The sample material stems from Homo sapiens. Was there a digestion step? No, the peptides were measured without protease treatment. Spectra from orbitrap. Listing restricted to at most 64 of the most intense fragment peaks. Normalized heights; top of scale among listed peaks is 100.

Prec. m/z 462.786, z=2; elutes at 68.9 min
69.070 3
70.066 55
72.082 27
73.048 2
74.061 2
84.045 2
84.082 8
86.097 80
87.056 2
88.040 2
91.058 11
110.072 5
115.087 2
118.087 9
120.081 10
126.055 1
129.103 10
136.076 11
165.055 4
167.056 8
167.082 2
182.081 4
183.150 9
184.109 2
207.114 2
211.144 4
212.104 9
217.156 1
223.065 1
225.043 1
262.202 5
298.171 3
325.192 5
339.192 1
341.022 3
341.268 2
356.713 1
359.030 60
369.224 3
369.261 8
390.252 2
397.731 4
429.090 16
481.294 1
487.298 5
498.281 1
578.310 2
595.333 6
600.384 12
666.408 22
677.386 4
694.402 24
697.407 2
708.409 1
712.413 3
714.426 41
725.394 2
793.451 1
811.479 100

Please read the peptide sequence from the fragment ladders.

Precursor m/z 462.786 at 2+ works out to 923.557 Da neutral mass.

Start at 19.018 (water plus a proton) and follow the y series from the C-terminus:
y1 118.087: +99.069 = V
y2 217.156: +99.069 = V
y4 487.298: +270.142 = a gap (could be N + R, in either order)
y5 600.384: +113.086 = L/I
y6 714.426: +114.042 = N
y7 811.479: +97.053 = P
From the last y ion to the whole peptide (MH+): 113.09 = L/I

Reading from the N-terminal end, the b series starts at a proton (1.007):
b2 211.144: +210.137 = a gap (could be L/I + P, in either order)
b3 325.192: +114.048 = N
b? 708.409: +383.217 = an unread stretch
Subtracting water and the last b ion from MH+: 198.15 = tentatively V + V

Partial sequence: LPNL[270.142]VV. Mass does not tell L from I, so L stands for either.

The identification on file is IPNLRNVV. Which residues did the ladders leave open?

270.142 Da is RN, whose residues add up to 270.144.
Total: 923.555 Da calculated, 923.557 Da from the precursor.

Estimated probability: 0.99
Annotation: 70.066 [imm(P)]; 72.082 [imm(V)]; 86.097 [imm(L/I)]; 87.056 [imm(N)]; 118.087 [y1]; 183.150 [a2]; 184.109 [int PN-CO]; 211.144 [b2]; 212.104 [int PN]; 217.156 [y2]; 325.192 [b3]; 397.731 [y7-NH3^2+]; 487.298 [y4]; 498.281 [int NLRN]; 595.333 [int PNLRN]; 600.384 [y5]; 694.402 [int PNLRNV]; 697.407 [y6-NH3]; 708.409 [b6]; 714.426 [y6]; 811.479 [y7]